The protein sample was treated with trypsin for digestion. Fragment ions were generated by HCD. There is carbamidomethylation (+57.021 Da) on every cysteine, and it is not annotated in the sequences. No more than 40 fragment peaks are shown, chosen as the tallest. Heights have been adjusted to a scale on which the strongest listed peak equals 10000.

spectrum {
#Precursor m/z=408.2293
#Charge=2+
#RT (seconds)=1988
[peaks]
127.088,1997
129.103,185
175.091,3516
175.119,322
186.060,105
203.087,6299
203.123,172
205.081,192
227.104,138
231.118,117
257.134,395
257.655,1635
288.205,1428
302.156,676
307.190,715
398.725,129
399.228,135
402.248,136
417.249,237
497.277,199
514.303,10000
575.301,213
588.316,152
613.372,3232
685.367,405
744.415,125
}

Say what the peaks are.
514.303 = y(4), 203.087 = b(2), 175.091 = a(2), 613.372 = y(5), 257.655 = y(4)^2, 288.205 = y(2), 307.190 = y(5)^2, 302.156 = b(3), 175.119 = y(1), 417.249 = y(3), 497.277 = y(4)-NH3, 203.123 = internal MV-CO, 227.104 = internal PE, 399.228 = p-H2O^2, 744.415 = y(6), 231.118 = internal MV

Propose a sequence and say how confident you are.
AMVPELR, 99%

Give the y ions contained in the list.
y1, y2, y3, y4, y5 and y6.

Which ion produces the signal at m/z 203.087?
m/z 203.087 is identified as b(2), representing the first 2 residues (AM), charge 1+.

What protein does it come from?
Pre-mRNA-splicing factor ATP-dependent RNA helicase DHX16 (DHX16, O60231), residues 221 to 227.

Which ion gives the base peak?
m/z 514.303 corresponds to y(4), i.e. the last 4 residues (PELR), charge 1+.